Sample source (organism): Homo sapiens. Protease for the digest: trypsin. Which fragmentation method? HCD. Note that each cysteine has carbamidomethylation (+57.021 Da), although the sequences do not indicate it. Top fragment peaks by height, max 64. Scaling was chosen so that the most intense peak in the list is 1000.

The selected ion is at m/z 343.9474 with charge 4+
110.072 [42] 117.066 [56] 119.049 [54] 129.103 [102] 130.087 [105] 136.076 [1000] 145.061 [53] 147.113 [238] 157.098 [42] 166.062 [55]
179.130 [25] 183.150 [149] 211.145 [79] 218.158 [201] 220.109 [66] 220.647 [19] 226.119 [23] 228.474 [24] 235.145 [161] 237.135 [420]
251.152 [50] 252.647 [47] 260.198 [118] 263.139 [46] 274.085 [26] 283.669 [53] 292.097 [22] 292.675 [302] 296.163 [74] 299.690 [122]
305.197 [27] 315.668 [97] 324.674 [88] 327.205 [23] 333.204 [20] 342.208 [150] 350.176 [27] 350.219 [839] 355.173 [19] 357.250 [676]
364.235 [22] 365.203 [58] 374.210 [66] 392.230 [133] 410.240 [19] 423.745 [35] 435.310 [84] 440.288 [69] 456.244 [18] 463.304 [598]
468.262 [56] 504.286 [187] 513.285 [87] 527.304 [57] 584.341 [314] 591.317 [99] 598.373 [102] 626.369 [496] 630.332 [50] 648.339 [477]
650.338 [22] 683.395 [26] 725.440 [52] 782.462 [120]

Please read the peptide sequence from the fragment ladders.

Precursor (4+) at m/z 343.9474: neutral mass 1371.760 Da.

With water plus a proton (19.018) as the starting point, the y ladder from the C-terminus reads:
y1 147.113: +128.095 = K
y2 260.198: +113.085 = L/I
y3 357.250: +97.052 = P
y4 504.286: +147.036 = M(+15.99)
y5 591.317: +87.031 = S
y6 648.339: +57.022 = G
From the last y ion to the intact peptide (MH+): 724.43 = a gap of unknown composition

b series, N-terminal end first, starting from the mass of a proton (1.007):
b2 237.135: +236.128 = a gap that fits H + V (order open)
b3 350.219: +113.084 = L/I
b4 463.304: +113.085 = L/I
b5 626.369: +163.065 = Y
b6 725.440: +99.071 = V
b7 782.462: +57.022 = G

So far the sequence reads {236.128}LLYVGSM[Oxidation]PLK, with masses in place of the unread parts. L = Leu or Ile.

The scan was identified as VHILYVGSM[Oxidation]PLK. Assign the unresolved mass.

VH weighs 236.127, for the gap of 236.128.
Total: 1371.758 Da calculated, 1371.760 Da from the precursor.

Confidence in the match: 0.99
Fragment matches:
110.07 imm(H)
117.07 int(GS-CO)
129.10 y1-H2O
130.09 y1-NH3
136.08 imm(Y)
145.06 int(GS)
147.11 y1
157.10 int(VG)
179.13 y3 2+
183.15 int(PL-CO)
211.15 int(PL)
220.65 y4-CH4SO 2+
235.15 int(YV-CO)
237.14 b2
251.15 int(HI)
252.65 y4 2+
260.20 y2
263.14 int(YV)
274.09 int(GSM[Oxidation]-H2O)
292.10 int(GSM[Oxidation])
292.68 y6-CH4SO 2+
296.16 y5 2+
315.67 y6-H2O 2+
324.67 y6 2+
342.21 y7-CH4SO 2+
350.22 b3
357.25 y3
364.24 int(HIL)
365.20 y7-H2O 2+
374.21 y7 2+
435.31 a4
440.29 y4-CH4SO
463.30 b4
504.29 y4
584.34 y6-CH4SO
591.32 y5
598.37 a5
626.37 b5
630.33 y6-H2O
648.34 y6
725.44 b6
782.46 b7